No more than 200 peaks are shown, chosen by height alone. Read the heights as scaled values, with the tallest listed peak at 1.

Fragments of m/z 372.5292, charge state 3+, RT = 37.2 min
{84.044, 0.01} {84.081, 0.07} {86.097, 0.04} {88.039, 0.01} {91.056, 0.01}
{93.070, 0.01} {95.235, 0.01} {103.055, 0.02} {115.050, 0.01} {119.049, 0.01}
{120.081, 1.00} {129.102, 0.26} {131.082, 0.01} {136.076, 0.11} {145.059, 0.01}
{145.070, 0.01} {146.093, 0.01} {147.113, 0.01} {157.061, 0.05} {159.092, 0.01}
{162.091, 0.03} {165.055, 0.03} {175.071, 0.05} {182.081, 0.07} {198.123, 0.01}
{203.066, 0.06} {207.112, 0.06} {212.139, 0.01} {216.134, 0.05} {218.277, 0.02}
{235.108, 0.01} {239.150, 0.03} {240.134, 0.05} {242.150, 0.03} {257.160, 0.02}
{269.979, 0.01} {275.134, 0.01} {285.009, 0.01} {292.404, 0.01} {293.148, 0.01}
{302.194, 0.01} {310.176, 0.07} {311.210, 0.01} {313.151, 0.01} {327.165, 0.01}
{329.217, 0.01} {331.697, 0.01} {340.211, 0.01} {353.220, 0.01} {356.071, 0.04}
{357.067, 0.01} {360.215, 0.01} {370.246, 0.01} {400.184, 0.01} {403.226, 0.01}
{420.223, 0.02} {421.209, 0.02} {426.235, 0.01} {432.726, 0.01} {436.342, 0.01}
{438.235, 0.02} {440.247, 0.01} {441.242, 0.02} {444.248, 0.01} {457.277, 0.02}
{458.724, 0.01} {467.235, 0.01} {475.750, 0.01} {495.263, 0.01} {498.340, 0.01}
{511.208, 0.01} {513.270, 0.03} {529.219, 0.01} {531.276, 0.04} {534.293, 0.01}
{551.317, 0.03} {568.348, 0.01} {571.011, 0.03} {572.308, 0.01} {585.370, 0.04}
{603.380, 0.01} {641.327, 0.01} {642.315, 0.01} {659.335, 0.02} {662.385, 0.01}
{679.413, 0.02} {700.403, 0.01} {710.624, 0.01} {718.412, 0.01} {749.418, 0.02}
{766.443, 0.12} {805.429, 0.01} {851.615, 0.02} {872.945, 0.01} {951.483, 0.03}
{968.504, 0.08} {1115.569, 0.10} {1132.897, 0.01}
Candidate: FSDSKIQKY, 99%
Elemental formula: C51H78N12O16; Calculated monoisotopic mass: 1114.5659 Da; Precursor mass error: -0.1 ppm; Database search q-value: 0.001; Source protein: Nipped-B-like protein (NIPBL, Q6KC79); Position in protein: 2559-2567; Species: Homo sapiens; Measured neutral mass: 1114.566 Da
Fragment assignments: 120.081 immonium F | 766.443 y(6) | 136.076 immonium Y | 1115.569 p | 968.504 y(8) | 182.081 y(1) | 310.176 y(2) | 84.081 immonium K-NH3 | 203.066 int. SD | 207.112 a(2) | 175.071 int. SD-CO | 216.134 int. SK | 86.097 immonium L/I | 551.317 y(4) | 242.150 int. IQ | 951.483 y(8)-NH3 | 420.223 y(3)-H2O | 749.418 y(6)-NH3 | 441.242 y(7) 2+ | 421.209 y(3)-NH3 | 679.413 y(5) | 438.235 y(3) | 457.277 int. SKIQ | 257.160 int. QK | 235.108 b(2) | 444.248 int. DSKI | 370.246 int. KIQ | 198.123 int. SK-H2O | 293.148 y(2)-NH3 | 498.340 int. KIQK | 432.726 y(7)-NH3 2+ | 331.697 y(5)-NH3 2+ | 329.217 int. SKI | 340.211 y(5) 2+ | 475.750 y(8)-H2O 2+ | 534.293 y(4)-NH3 | 662.385 y(5)-NH3 | 84.044 immonium Q-NH3 | 311.210 int. SKI-H2O | 88.039 immonium D

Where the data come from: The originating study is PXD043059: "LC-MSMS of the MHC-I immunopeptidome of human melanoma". organism=Homo sapiens. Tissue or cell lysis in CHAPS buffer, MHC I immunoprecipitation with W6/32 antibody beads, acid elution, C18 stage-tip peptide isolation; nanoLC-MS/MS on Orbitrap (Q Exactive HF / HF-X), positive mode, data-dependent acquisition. Sample details: extract: MHC class I immunoprecipitated peptides. Measurement was carried out with no protease digestion.